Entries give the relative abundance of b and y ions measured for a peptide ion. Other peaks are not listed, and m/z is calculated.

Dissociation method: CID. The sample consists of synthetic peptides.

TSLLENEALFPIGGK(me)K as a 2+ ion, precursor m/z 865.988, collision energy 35
302.171 (30) b3
346.245 (20) y3
403.266 (140) y4
415.255 (40) b4
472.800 (10) y9 2+
516.350 (40) y5
537.321 (10) y10 2+
544.298 (40) b5
594.343 (50) y11 2+
613.403 (999) y6
658.341 (30) b6
658.864 (120) y12 2+
715.406 (170) y13 2+
760.472 (629) y7
771.948 (240) y14 2+
787.383 (110) b7
792.935 (40) b15 2+
815.464 (80) y15 2+
858.420 (30) b8
873.556 (150) y8
944.593 (450) y9
971.504 (110) b9
1073.635 (230) y10
1118.573 (170) b10
1187.678 (420) y11
1215.626 (20) b11
1316.721 (290) y12
1328.710 (40) b12
1429.805 (70) y13
1442.753 (10) b14
1542.889 (20) y14
1584.863 (10) b15

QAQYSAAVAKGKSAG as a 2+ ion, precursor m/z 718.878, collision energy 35
328.162 (100) b3
359.216 (100) y8 2+
419.225 (500) y5
473.769 (300) y11 2+
491.225 (200) b4
538.280 (100) b11 2+
547.320 (500) y6
555.301 (200) y12 2+
578.257 (100) b5
618.357 (999) y7
619.330 (899) y13 2+
645.844 (599) b13 2+
649.294 (200) b6
654.849 (300) y14 2+
681.362 (899) b14 2+
788.462 (400) y9
819.400 (200) b8
859.500 (400) y10
890.437 (200) b9
946.532 (599) y11
1109.595 (300) y12

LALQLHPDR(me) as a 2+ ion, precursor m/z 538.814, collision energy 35
185.128 (70) b2
189.135 (250) y1
298.213 (110) b3
304.162 (80) y2
326.182 (20) y5 2+
338.711 (10) b6 2+
390.212 (90) y6 2+
401.214 (999) y3
426.271 (250) b4
446.754 (859) y7 2+
482.272 (250) y8 2+
651.357 (539) y5
676.414 (649) b6
773.467 (20) b7
779.416 (220) y6
888.494 (150) b8
892.500 (90) y7

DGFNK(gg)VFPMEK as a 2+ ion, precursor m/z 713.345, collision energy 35
276.155 (50) y2
320.124 (20) b3
375.696 (10) y6 2+
407.196 (50) y3
434.167 (30) b4
496.765 (20) y7 2+
504.249 (999) y4
510.251 (30) b8 2+
553.787 (180) y8 2+
627.321 (150) y9 2+
640.292 (30) b10 2+
651.317 (639) y5
655.832 (240) y10 2+
676.305 (160) b5
750.385 (260) y6
775.373 (280) b6
922.442 (529) b7
992.523 (100) y7
1019.495 (20) b8
1106.566 (70) y8
1150.535 (30) b9
1279.578 (90) b10

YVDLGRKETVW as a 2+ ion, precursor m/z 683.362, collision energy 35
205.097 (86) y1
263.139 (172) b2
304.166 (64) y2
331.679 (11) y5 2+
378.166 (398) b3
405.213 (21) y3
416.737 (32) b7 2+
438.240 (32) y7 2+
481.259 (86) b8 2+
491.250 (75) b4
494.782 (440) y8 2+
531.783 (107) b9 2+
534.256 (64) y4
548.271 (54) b5
552.296 (601) y9 2+
581.317 (999) b10 2+
601.830 (140) y10 2+
662.351 (311) y5
704.373 (64) b6
818.452 (75) y6
832.468 (172) b7
875.473 (301) y7
961.510 (183) b8
988.557 (172) y8
1062.558 (129) b9
1103.584 (344) y9
1161.626 (215) b10

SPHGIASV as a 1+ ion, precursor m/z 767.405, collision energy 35
379.172 (70) b4
446.261 (20) y5
492.257 (70) b5
563.294 (110) b6
583.320 (999) y6
650.326 (90) b7

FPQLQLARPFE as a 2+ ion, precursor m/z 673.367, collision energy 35
245.128 (110) b2
295.129 (50) y2
373.187 (60) b3
392.182 (340) y3
477.780 (60) b8 2+
486.271 (100) b4
487.277 (30) y8 2+
526.306 (70) b9 2+
548.283 (380) y4
551.306 (60) y9 2+
599.840 (999) b10 2+
614.330 (120) b5
619.320 (430) y5
727.414 (100) b6
732.404 (400) y6
798.451 (130) b7
860.462 (490) y7
954.552 (729) b8
973.547 (350) y8
1051.605 (20) b9
1101.605 (190) y9
1198.658 (40) y10

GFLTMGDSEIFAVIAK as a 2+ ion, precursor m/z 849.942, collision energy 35
318.181 (50) b3
331.234 (170) y3
419.229 (140) b4
430.302 (90) y4
501.340 (90) y5
550.269 (110) b5
607.291 (30) b6
640.831 (30) y12 2+
648.408 (210) y6
691.355 (190) y13 2+
722.318 (60) b7
747.897 (230) y14 2+
761.492 (130) y7
809.350 (50) b8
821.431 (50) y15 2+
890.535 (90) y8
938.392 (50) b9
977.567 (210) y9
1051.476 (100) b10
1092.594 (200) y10
1149.615 (999) y11
1198.545 (60) b11
1269.582 (80) b12
1280.656 (320) y12
1368.650 (200) b13
1381.703 (210) y13
1481.734 (90) b14
1552.772 (20) b15

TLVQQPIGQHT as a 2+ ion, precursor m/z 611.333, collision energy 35
215.139 (160) b2
257.124 (70) y2
314.207 (120) b3
326.674 (20) y6 2+
385.183 (10) y3
442.266 (400) b4
454.733 (150) y8 2+
504.267 (679) y9 2+
551.804 (170) b10 2+
555.289 (40) y5
560.809 (40) y10 2+
570.325 (390) b5
652.341 (999) y6
667.377 (20) b6
780.400 (450) y7
837.483 (20) b8
908.458 (330) y8
965.541 (40) b9
1007.527 (230) y9

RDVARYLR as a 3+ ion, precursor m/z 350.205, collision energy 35
136.571 (20) b2 2+
175.119 (120) y1
226.137 (20) y3 2+
272.135 (380) b2
288.203 (90) y2
299.675 (170) b5 2+
304.187 (50) y4 2+
339.706 (40) y5 2+
371.204 (100) b3
381.206 (100) b6 2+
389.240 (999) y6 2+
437.748 (120) b7 2+
442.241 (60) b4
446.754 (300) y7 2+
451.266 (140) y3